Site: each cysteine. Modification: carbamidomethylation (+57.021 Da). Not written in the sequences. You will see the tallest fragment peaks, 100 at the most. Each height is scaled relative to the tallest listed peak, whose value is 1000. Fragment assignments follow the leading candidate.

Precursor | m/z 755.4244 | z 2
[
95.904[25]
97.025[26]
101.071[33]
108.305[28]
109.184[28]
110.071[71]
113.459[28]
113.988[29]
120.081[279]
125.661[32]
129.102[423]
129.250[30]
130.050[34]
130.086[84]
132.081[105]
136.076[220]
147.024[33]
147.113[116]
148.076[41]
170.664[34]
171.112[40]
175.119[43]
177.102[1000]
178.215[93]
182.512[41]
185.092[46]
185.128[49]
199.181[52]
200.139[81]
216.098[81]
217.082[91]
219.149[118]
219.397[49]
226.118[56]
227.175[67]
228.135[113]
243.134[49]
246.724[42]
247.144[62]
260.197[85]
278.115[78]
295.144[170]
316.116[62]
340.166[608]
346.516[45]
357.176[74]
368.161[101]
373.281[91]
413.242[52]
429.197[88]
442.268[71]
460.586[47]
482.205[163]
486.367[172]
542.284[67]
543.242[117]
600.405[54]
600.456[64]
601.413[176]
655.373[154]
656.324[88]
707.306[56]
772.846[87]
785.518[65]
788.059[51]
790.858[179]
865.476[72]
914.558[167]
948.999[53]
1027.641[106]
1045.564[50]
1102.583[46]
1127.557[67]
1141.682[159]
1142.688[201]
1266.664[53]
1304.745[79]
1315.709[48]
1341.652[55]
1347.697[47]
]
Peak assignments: no ion series assigned
Sequence: no confident match

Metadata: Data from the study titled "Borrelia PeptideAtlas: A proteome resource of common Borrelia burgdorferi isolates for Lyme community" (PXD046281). Organism of origin: Borreliella burgdorferi. Recorded for this sample: run type: fraction series; strain: B31-5A4; extract: total proteome, high pH reversed-phase fractionation; fraction: fraction 9.